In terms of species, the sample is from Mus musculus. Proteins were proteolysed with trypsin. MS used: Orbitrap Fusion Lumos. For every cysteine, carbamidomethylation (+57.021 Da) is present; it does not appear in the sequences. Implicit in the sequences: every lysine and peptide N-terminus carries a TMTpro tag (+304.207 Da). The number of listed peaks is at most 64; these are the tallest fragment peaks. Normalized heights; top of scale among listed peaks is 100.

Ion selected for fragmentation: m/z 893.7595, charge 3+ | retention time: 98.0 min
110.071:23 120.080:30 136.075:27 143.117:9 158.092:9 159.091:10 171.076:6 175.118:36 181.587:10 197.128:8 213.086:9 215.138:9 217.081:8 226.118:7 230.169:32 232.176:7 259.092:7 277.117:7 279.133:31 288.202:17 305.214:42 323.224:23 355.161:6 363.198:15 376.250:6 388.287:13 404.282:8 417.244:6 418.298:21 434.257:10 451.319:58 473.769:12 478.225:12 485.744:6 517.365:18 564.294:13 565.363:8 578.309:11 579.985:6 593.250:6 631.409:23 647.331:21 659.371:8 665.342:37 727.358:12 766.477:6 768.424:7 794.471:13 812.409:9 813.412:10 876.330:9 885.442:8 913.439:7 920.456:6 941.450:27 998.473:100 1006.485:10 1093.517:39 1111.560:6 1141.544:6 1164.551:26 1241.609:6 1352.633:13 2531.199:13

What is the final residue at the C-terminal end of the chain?
R (arginine).

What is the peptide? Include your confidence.
  EGSSFEGLESSTASSMELEELR (99%)

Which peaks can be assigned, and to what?
Imm-F at 120.080, y1-NH3 at 158.092, y1 at 175.118, internal-ES at 217.081, internal-EE at 259.092, internal-FE at 277.117, y2 at 288.202, cleaved tag at 305.214, y3 at 417.244, b1 at 434.257, b3 at 578.309, b4-H2O at 647.331, y5 at 659.371, b4 at 665.342, b5 at 812.409, b6 at 941.450, b7 at 998.473, y8 at 1006.485, y9 at 1093.517, b8 at 1111.560, y10 at 1164.551, y12 at 1352.633

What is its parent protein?
Golgin subfamily A member 5 (Golga5, Q9QYE6), residues 449 to 470.

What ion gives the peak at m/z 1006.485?
m/z 1006.485 = y8; the last 8 residues (SMELEELR), charge 1+.

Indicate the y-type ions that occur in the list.
y1, y2, y3, y5, y8, y9, y10 and y12.